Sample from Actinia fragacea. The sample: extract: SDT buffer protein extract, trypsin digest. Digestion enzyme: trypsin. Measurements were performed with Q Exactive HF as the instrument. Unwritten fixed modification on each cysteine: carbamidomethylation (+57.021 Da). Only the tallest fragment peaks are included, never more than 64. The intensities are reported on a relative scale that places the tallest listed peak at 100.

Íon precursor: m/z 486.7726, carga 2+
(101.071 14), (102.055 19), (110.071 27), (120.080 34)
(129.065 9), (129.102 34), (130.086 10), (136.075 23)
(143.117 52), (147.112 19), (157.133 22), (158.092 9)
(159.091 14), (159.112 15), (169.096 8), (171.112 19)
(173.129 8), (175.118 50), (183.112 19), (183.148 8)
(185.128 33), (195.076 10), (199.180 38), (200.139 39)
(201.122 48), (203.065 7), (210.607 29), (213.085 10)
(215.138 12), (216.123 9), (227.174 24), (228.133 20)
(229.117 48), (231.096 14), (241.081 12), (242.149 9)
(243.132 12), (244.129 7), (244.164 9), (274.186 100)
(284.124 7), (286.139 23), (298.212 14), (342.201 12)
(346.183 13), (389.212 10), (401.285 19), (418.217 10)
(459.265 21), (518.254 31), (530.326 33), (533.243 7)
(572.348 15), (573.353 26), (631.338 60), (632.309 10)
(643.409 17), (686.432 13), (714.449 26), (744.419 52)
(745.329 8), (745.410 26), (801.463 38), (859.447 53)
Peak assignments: 175.12: y1+ | 274.19: y2+ | 389.21: y3+ | 518.25: y4+ | 631.34: y5+ | 744.42: y6+ | 859.45: y7+ | 229.12: b2+ | 342.20: b3+ | 158.09: y1-NH3+ | 201.12: a2+ | 102.06: imm. E
Proposed peptide: IDIIEDVR
Match probability: 99%
Other possibilities: none close
Modifications: none; Bonds covered: 7 of 7; Protein match: deoxyhypusine synthase (LOC116289206, A0A6P8H8V2); Protein positions: 254-261; Measured neutral mass: 971.531 Da
Another precursor seems to contribute: DLGIIIGGGR [z=2] - 286.14: b3+ | 346.18: y4+ | 459.27: y5+ | 572.35: y6+